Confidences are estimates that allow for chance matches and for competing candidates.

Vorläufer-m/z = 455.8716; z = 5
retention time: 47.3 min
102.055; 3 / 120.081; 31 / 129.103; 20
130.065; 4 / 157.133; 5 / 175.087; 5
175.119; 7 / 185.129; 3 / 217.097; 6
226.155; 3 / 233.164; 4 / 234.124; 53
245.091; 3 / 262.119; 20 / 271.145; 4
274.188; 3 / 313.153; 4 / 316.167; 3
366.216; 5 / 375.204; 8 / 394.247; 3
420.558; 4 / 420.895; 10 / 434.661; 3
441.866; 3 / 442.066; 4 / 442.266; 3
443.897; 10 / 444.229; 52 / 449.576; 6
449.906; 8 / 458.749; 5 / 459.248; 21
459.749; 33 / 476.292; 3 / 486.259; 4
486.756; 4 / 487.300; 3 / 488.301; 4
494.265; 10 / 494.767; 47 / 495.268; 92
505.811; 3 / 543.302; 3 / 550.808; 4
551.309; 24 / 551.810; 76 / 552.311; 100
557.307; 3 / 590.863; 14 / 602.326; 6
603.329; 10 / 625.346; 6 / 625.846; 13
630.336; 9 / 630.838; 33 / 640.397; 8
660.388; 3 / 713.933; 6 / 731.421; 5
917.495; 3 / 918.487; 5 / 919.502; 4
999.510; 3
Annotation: F immonium 120.08, y1-H2O 129.10, b4 394.25, y13^3 476.29, y9^2 505.81, y11^2 590.86, y12^2 640.40, y19^3 660.39, y13^2 713.93
Candidates, best first:
1. APKPPSTGLFVGLNKGHVVTKK	fairly high, 90%
Chemical formula: C105H175N29O27; Precursor error: +0.2 ppm; Bonds covered: 6 of 21; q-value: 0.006; Measured neutral mass: 2274.322 Da; Order taken from the database: A1-K3, P5-L9, G12-L13, N14-K22

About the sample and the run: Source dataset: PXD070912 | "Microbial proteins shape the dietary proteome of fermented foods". Experimental condition: material: tempeh; extract: SDS lysate, S-Trap tryptic peptides. Protease used: trypsin. Instrument and fragmentation method: Orbitrap Exploris 480, HCD.